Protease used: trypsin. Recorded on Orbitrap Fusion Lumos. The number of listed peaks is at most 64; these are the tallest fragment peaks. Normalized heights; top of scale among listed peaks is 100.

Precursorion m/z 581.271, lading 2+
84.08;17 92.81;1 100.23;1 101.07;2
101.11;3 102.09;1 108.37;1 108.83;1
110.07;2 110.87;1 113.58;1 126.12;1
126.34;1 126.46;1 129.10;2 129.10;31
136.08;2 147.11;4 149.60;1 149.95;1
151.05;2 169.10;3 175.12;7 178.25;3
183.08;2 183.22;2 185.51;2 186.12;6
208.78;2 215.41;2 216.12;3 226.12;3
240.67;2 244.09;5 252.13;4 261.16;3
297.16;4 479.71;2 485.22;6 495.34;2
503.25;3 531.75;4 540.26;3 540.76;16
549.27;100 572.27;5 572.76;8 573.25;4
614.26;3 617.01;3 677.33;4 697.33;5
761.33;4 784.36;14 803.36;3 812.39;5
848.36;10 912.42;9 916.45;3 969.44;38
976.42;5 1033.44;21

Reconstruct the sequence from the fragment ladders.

Precursor m/z = 581.271, charge = 2+, neutral mass = 1160.527 Da.

y series read C-terminus first; origin at water plus a proton (19.018):
y1 175.12: +156.10 = R
y3 485.22: +310.10 = tentatively M(+15.99) + Y, order unknown
y4 614.26: +129.04 = E
y5 761.33: +147.07 = F
y6 848.36: +87.03 = S
y7 976.42: +128.06 = Q
y8 1033.44: +57.02 = G
Delta (MH+ - last y): 128.09 = K

b ladder (N-terminus first), start = proton (1.007):
b2 186.12: +185.11 = tentatively G + K, order unknown
b ion 677.33: +491.21 = a stretch that the mass alone does not identify
From the final b ion to the whole peptide (MH+ minus water): 466.19 = a stretch that the mass alone does not identify

Result: KGQSFE(310.10 Da)R, incomplete where a mass is shown.

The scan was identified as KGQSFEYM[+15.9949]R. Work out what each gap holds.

The gap of 310.10 is YM[+15.9949], calculated 310.099.
Total: 1160.528 Da calculated, 1160.527 Da from the precursor.

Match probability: 0.99
Ions assigned:
549.27 precursor-CH4SO++
969.44 y8-CH4SO
1033.44 y8
84.08 imm K-NH3
784.36 y6-CH4SO
848.36 y6
912.42 y7-CH4SO
572.76 precursor-NH3++
175.12 y1
186.12 b2
485.22 y3
697.33 y5-CH4SO
572.27 precursor-H2O++
976.42 y7
761.33 y5
677.33 b6
297.16 b3-NH3
614.26 y4
101.11 a1
169.10 b2-NH3
101.07 imm Q
136.08 imm Y
479.71 y7-H2O++